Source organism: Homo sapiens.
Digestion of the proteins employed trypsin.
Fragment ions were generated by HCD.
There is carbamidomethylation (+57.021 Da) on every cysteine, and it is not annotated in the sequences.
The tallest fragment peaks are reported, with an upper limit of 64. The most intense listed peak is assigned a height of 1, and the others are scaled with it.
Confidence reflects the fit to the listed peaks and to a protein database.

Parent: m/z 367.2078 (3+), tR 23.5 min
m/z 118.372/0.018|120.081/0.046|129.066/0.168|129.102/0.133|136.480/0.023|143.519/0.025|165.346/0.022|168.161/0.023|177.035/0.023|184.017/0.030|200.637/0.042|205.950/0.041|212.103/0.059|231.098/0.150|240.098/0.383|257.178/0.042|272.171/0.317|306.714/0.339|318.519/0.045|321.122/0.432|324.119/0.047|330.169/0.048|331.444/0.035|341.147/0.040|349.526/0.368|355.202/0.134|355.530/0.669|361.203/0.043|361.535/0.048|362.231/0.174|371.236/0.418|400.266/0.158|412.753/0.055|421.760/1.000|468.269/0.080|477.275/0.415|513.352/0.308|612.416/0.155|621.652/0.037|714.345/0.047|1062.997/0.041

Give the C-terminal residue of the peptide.
Arginine, R.

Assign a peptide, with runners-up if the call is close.
1) EQTEVLKPR (prob. 99%)

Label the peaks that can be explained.
200.64  y3++
231.10  internal TE
240.10  b2-H2O+
257.18  y4++
272.17  y2+
306.71  y5++
330.17  internal TEV
341.15  b3-H2O+
361.20  p-H2O+++
361.54  p-NH3+++
362.23  y6-H2O++
371.24  y6++
400.27  y3+
412.75  y7-H2O++
421.76  y7++
477.28  y8-NH3++
513.35  y4+
612.42  y5+

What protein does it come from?
Cysteine dioxygenase type 1 (CDO1, Q16878), residues 2 to 10.

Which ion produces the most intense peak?
At m/z 421.760: y7++, corresponding to the last 7 residues (TEVLKPR), charge 2+.

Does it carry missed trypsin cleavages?
Missed cleavages: none.